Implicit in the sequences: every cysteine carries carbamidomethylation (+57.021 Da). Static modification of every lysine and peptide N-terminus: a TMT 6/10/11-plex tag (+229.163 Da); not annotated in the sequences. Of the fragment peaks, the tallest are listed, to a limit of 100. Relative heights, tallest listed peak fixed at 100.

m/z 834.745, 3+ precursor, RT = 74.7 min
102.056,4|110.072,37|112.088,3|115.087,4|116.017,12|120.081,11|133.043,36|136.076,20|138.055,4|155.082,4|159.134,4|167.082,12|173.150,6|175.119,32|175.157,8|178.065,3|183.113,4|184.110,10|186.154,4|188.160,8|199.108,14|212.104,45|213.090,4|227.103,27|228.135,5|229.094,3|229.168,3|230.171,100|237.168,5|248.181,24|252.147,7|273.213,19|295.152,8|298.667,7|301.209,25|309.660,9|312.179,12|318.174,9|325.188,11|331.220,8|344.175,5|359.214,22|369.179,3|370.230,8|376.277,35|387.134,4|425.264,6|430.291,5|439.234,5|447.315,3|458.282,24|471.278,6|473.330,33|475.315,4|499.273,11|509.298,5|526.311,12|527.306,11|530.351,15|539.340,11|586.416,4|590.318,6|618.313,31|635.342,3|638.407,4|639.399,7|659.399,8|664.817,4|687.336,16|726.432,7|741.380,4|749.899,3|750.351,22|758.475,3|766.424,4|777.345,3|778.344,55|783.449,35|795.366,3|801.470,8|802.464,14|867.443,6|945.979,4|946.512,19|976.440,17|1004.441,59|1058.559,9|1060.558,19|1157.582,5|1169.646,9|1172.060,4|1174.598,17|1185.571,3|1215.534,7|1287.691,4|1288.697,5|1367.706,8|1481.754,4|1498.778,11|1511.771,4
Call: EVCCPEPNLNNYGSITLHR (99%)
Theoretical neutral mass: 2501.1994 Da | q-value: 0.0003 | Taxon: Bos taurus | Measured neutral mass: 2501.213 Da | Order not shown by the fragments: P5-E6, P7-N8
Fragment annotation:
230.171: cleaved tag
1004.441: b6
778.344: b4
110.072: Imm-H
133.043: Imm-C(cam)
783.449: y7
175.119: y1
618.313: b3
458.282: b2
359.214: b1
750.351: a4
136.076: Imm-Y
946.512: y8
1060.558: y9
1174.598: y10
976.440: a6
312.179: y2
526.311: y4
1498.778: y13
325.188: PNL internal
295.152: y2-NH3
331.220: a1
1215.534: b8
639.399: y5
726.432: y6
425.264: y3
590.318: a3
1157.582: y10-NH3
439.234: PNLN internal
430.291: a2
1288.697: y11 M+1
387.134: CPE internal
741.380: y13-NH3++
1287.691: y11
1481.754: y13-NH3
102.056: Imm-E
766.424: y7-NH3
635.342: y11-H2O++
112.088: Imm-R-NH3
749.899: y13++

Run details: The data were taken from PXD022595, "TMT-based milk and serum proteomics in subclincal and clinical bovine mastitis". Organism of origin: Bos taurus. BCA protein assay; 35 µg protein reduced (DTT), alkylated (IAA), acetone-precipitated, trypsin-digested; TMT sixplex labelling with pooled internal standard; DDA LC-MS/MS on Q Exactive. Digested with trypsin. Run on Q Exactive.